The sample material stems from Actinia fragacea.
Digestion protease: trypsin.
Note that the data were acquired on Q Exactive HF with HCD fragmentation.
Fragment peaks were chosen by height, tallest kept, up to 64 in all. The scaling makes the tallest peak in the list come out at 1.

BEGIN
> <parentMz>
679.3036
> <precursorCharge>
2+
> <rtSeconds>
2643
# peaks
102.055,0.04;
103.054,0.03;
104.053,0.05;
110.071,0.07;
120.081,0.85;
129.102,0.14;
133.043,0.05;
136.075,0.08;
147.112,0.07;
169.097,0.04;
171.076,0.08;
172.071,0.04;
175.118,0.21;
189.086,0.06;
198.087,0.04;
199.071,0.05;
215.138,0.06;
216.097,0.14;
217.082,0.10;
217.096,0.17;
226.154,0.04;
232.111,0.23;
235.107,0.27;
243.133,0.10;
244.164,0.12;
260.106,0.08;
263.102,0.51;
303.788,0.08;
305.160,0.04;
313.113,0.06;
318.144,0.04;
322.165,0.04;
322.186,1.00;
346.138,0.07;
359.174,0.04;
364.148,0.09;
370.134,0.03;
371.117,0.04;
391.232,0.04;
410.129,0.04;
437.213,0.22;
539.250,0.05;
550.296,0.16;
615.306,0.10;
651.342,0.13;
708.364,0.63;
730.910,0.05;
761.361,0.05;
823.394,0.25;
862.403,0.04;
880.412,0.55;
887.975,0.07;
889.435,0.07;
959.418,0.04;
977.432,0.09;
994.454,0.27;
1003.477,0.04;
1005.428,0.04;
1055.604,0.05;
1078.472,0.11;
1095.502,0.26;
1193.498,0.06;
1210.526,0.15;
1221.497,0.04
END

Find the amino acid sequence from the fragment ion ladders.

Neutral mass 1356.593 Da (precursor m/z 679.3036, 2+).

Stepping through the y ions from the C-terminus, beginning from water plus a proton (19.018):
y1 175.118: +156.100 = R
y2 322.186: +147.068 = F
y3 437.213: +115.027 = D
y4 550.296: +113.083 = L/I
y5 651.342: +101.046 = T
y6 708.364: +57.022 = G
y7 823.394: +115.030 = D
y8 880.412: +57.018 = G
y9 994.454: +114.042 = N
y10 1095.502: +101.048 = T
y11 1210.526: +115.024 = D
From the last y ion to the whole peptide (MH+): 147.07 = F

Reading from the N-terminal end, the b series starts at a proton (1.007):
b2 263.102: +262.095 = tentatively D + F, or M + M, order unknown
b3 364.148: +101.046 = T

The peptide in the match is FDTNGDGTIDFR, at 1356.595 Da by calculation. Telling L from I takes more than these masses.

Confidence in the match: 99%
Matched peaks: y1 at 175.12; y2 at 322.19; y3 at 437.21; y4 at 550.30; y5 at 651.34; y6 at 708.36; y7 at 823.39; y8 at 880.41; y9 at 994.45; y10 at 1095.50; y11 at 1210.53; b2 at 263.10; b3 at 364.15; y2-NH3 at 305.16; y8-H2O at 862.40; y9-NH3 at 977.43; y10-NH3 at 1078.47; y10-H2O^2 at 539.25; y11-NH3 at 1193.50; b3-H2O at 346.14; a2 at 235.11; int(NG) at 172.07; int(DT-CO) at 189.09; int(TN-H2O) at 198.09; int(DT-H2O) at 199.07; int(TI) at 215.14; int(TN) at 216.10; int(DT) at 217.08; immonium F at 120.08